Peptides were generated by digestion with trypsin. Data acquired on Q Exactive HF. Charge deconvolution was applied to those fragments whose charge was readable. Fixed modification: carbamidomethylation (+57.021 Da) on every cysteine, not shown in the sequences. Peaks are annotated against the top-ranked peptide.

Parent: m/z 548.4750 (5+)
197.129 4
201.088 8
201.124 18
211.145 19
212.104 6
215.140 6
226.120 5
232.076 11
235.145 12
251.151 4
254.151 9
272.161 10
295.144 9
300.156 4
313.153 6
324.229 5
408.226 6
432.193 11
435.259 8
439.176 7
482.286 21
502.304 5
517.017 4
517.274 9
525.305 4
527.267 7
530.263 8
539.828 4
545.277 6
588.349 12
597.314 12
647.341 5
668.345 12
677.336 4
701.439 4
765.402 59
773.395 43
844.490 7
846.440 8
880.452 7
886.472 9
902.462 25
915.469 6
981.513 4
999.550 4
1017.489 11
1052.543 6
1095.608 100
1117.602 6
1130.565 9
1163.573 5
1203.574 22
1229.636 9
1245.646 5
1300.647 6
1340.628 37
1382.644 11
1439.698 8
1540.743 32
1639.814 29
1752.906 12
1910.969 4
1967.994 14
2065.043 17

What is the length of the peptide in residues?
Residues: 25.

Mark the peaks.
* 197.13 = int. TL-H2O
* 201.12 = b2
* 212.10 = int. PGG
* 215.14 = int. TL
* 232.08 = int. AC
* 251.15 = int. HL
* 254.15 = b3-H2O
* 272.16 = b3
* 313.15 = int. PGGT
* 432.19 = b4
* 439.18 = int. HWD
* 482.29 = y4
* 525.31 = int. PGGTLV
* 527.27 = b5-H2O
* 545.28 = b5
* 597.31 = y5
* 668.35 = y6
* 765.40 = y7
* 902.46 = y8
* 1017.49 = y9
* 1203.57 = y10
* 1340.63 = y11
* 1439.70 = y12
* 1540.74 = y13
* 1639.81 = y14
* 1752.91 = y15
* 1910.97 = y17
* 1967.99 = y18
* 2065.04 = y19

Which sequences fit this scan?
TVACLEPGGTLVTVHWDHPADGHLR
Conf.: 0.99

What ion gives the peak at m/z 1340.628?
m/z 1340.628, ion y11, the last 11 residues (HWDHPADGHLR), charge 1+.